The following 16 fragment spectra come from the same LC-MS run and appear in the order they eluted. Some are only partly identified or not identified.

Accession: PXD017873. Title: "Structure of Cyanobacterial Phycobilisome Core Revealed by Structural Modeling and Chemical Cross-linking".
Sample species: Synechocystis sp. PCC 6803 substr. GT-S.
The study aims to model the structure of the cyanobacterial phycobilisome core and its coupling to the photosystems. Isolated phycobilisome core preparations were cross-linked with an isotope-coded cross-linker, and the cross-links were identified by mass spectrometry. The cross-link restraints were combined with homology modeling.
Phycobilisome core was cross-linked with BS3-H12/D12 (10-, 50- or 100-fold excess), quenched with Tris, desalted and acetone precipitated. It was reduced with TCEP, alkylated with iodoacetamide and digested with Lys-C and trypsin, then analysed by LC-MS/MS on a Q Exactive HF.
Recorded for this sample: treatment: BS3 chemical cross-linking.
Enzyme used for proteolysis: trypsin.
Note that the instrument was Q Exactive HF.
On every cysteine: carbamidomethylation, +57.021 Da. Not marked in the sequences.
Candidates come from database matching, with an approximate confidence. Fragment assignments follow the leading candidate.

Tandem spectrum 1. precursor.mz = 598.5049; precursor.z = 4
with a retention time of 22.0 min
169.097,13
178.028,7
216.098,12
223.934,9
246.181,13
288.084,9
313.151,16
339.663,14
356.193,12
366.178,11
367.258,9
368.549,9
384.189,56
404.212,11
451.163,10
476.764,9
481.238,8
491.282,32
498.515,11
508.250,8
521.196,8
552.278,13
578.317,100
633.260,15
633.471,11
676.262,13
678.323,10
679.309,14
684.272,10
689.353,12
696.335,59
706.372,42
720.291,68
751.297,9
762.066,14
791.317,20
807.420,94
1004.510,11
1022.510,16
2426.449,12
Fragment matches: nothing assigned
Best candidate: unknown

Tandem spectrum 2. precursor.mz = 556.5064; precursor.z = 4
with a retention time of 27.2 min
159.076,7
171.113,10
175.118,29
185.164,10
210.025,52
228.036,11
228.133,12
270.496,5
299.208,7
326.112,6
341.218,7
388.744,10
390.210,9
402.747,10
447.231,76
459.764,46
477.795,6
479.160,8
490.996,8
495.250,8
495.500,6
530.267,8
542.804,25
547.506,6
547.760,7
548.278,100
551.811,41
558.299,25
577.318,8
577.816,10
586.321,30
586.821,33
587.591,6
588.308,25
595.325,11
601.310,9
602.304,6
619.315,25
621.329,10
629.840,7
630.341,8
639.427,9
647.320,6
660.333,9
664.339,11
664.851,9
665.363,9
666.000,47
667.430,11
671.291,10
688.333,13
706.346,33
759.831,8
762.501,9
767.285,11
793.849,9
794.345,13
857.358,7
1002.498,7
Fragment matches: nothing assigned
Best candidate: none found

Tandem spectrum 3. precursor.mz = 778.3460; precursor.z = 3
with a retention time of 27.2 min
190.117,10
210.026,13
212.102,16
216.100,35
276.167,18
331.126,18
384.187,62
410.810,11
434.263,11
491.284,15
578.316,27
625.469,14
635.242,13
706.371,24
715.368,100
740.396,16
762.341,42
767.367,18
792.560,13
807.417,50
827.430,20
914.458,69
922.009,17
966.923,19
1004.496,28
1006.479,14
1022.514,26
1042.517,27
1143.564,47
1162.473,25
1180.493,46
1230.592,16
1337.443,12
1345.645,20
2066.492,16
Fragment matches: nothing assigned
Best candidate: no peptide assigned

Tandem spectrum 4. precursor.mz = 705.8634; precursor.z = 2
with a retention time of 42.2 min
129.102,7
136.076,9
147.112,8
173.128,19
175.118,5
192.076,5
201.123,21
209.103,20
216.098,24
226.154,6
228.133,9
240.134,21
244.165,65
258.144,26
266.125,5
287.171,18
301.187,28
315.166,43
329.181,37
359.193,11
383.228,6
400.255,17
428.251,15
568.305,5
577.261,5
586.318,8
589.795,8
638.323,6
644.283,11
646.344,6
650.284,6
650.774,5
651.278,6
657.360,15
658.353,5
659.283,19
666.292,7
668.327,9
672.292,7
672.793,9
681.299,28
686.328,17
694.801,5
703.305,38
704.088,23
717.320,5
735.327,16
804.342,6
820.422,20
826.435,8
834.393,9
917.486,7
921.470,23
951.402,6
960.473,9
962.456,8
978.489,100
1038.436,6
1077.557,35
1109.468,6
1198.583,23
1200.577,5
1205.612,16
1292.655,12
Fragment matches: nothing assigned
Best candidate: unknown

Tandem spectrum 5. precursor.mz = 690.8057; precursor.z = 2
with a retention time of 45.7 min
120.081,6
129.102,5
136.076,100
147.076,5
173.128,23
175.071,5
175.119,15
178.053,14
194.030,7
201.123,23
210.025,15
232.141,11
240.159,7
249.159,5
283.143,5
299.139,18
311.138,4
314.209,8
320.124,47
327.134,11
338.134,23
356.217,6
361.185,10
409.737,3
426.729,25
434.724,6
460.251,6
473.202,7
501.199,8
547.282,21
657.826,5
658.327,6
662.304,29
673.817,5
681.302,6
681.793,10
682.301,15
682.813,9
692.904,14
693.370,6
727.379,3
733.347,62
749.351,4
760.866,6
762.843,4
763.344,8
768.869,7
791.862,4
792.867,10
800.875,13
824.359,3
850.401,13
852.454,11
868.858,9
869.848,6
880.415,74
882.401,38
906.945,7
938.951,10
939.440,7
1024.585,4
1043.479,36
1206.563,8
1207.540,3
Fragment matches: nothing assigned
Best candidate: no peptide assigned

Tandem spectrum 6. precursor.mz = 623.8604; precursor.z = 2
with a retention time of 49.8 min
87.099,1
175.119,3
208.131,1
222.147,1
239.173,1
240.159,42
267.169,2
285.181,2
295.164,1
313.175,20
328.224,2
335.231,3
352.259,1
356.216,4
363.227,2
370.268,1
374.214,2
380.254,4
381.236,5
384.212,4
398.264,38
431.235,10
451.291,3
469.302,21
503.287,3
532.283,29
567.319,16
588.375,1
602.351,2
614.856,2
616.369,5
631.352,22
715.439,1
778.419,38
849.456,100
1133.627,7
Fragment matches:
175.119	y1
503.287	b4
567.319	y9^2+
588.375	a5
614.856	precursor-H2O^2+
616.369	b5
631.352	y5
1133.627	y9
Best candidate: IIFELTQLNR
Confidence: low

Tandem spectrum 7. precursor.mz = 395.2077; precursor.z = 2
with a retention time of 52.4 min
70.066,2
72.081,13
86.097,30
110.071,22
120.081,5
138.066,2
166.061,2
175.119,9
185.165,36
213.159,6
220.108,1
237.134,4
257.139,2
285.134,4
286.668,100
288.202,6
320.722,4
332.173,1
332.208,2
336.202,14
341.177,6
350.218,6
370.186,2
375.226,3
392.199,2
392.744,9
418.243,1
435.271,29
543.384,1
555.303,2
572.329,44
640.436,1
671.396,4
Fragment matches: nothing assigned
Best candidate: unknown

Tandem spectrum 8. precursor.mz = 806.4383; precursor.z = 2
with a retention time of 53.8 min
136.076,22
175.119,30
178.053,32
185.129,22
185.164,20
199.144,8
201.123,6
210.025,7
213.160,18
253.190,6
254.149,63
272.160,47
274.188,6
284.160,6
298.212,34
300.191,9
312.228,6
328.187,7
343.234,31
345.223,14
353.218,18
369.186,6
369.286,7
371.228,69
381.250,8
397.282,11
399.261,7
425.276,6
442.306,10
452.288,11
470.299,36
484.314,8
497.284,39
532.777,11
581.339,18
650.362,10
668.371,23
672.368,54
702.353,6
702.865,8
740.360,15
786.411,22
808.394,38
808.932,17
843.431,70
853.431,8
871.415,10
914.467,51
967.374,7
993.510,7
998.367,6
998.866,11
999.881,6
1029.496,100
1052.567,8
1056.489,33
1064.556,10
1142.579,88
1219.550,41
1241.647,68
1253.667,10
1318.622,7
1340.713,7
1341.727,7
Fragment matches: nothing assigned
Best candidate: no confident match

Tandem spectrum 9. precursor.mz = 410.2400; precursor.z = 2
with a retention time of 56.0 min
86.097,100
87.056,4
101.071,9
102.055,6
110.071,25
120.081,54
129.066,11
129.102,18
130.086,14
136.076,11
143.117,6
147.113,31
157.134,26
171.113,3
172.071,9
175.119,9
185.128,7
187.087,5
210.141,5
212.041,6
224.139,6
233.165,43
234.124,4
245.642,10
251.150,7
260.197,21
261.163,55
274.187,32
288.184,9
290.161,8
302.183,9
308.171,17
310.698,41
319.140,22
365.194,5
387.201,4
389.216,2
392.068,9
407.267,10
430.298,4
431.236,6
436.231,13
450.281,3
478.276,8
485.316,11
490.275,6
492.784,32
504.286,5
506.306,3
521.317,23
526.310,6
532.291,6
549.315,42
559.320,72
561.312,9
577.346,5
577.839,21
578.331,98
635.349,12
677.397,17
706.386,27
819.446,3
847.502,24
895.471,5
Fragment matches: nothing assigned
Best candidate: no confident match

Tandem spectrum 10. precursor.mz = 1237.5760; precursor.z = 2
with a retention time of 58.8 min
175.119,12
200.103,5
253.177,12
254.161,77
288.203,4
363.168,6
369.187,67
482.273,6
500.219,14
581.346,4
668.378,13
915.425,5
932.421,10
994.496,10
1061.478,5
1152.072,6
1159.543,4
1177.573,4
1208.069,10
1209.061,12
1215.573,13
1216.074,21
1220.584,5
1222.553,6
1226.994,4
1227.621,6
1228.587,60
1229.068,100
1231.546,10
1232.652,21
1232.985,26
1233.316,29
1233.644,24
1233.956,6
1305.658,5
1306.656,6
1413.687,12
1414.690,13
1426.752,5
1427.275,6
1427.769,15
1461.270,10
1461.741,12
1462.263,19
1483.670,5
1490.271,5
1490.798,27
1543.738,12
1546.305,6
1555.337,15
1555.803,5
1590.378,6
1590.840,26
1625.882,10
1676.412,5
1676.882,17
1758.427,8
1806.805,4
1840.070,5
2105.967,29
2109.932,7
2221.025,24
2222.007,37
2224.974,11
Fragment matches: nothing assigned
Best candidate: no peptide assigned

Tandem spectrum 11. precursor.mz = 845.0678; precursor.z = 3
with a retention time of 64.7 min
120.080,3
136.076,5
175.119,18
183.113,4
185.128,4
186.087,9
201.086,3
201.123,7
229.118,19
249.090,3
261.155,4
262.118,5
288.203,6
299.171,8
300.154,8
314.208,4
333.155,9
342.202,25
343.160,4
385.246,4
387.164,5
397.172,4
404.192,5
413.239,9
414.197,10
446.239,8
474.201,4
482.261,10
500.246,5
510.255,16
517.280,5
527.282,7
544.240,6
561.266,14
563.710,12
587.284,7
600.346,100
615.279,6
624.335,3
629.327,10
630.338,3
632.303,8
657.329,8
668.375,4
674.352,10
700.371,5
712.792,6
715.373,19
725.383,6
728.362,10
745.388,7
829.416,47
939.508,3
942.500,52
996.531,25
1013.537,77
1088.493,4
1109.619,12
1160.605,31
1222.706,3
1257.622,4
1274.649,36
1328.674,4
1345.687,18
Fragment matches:
136.076	immonium Y
249.090	b2
261.155	y2
624.335	y5
725.383	y6
939.508	y8
996.531	y9
1109.619	y10
1222.706	y11
Best candidate: M(ox)TAM(ox)SNASDNAGQLIGTLTLSYNK
Confidence: fairly high
Calculated mass: 2532.1836 Da
Apparently also in the isolation window: IDIANFALNDPNTIR (2+, m/z 843.94): y1 175.119, b2 229.118, y2 288.203, b3 342.202, b4 413.239, b5 527.282, y5 600.346, b6 674.352, y6 715.373, b7 745.388, y7 829.416, y8 942.500, y9 1013.537, y10 1160.605, y11 1274.649, y12 1345.687

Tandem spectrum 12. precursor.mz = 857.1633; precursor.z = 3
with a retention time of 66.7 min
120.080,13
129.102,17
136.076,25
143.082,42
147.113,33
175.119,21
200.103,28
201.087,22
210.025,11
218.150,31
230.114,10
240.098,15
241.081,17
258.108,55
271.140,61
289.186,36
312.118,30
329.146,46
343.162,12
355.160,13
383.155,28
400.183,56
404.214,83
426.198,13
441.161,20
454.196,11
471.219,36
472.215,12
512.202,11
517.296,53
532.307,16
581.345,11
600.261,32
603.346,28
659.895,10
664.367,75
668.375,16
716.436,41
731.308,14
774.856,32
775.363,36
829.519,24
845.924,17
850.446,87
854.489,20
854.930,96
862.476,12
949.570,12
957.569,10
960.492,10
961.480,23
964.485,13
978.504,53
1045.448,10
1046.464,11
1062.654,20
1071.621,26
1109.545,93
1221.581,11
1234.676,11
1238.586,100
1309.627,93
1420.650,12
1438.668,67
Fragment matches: nothing assigned
Best candidate: not identified

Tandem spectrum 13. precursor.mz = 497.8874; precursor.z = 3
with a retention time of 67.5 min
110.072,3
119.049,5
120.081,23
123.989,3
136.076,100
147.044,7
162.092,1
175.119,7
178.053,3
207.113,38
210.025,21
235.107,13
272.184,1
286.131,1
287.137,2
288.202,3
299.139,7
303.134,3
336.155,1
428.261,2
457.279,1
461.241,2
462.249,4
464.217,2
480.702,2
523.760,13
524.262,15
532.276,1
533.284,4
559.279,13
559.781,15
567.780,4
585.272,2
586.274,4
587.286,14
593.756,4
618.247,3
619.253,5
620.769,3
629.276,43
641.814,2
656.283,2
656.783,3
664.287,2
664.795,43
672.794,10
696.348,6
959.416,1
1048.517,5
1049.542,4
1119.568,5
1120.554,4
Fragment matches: nothing assigned
Best candidate: not identified

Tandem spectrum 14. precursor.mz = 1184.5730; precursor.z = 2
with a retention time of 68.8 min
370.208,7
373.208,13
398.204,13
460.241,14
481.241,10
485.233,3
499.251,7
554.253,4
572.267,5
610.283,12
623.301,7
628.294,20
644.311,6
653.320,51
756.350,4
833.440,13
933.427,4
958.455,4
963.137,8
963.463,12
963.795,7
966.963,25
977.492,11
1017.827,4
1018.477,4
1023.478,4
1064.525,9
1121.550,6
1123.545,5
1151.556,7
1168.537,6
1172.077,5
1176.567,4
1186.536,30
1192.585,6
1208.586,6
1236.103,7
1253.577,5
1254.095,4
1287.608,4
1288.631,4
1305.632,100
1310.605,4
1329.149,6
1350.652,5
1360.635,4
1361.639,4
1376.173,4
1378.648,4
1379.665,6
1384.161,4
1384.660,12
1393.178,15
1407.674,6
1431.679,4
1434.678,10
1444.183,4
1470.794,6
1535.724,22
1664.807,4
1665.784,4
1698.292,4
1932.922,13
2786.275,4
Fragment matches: nothing assigned
Best candidate: none found

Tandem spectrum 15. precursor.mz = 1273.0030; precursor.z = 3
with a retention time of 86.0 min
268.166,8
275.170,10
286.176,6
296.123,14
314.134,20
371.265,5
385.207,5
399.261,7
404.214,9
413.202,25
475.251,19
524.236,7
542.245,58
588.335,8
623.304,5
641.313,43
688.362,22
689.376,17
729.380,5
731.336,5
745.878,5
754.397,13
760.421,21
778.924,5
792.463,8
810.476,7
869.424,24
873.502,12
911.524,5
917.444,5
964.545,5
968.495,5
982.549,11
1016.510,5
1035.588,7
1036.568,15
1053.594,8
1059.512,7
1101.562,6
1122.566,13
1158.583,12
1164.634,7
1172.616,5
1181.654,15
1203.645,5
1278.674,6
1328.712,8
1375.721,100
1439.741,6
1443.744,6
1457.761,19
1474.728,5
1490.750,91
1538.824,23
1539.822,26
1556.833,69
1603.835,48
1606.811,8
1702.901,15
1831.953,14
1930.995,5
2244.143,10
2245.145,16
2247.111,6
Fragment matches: nothing assigned
Best candidate: unknown

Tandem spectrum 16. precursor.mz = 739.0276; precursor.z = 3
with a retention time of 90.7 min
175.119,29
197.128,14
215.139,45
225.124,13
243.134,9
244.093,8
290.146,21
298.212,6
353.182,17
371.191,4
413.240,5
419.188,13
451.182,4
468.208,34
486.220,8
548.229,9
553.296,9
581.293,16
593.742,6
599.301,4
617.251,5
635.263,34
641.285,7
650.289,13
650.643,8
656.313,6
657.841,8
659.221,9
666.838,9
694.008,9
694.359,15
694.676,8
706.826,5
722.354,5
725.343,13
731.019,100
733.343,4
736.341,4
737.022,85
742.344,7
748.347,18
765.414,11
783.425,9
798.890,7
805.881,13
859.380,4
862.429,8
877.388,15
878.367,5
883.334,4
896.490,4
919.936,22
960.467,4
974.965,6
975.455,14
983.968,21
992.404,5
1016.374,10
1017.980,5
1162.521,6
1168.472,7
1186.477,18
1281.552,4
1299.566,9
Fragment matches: nothing assigned
Best candidate: no confident match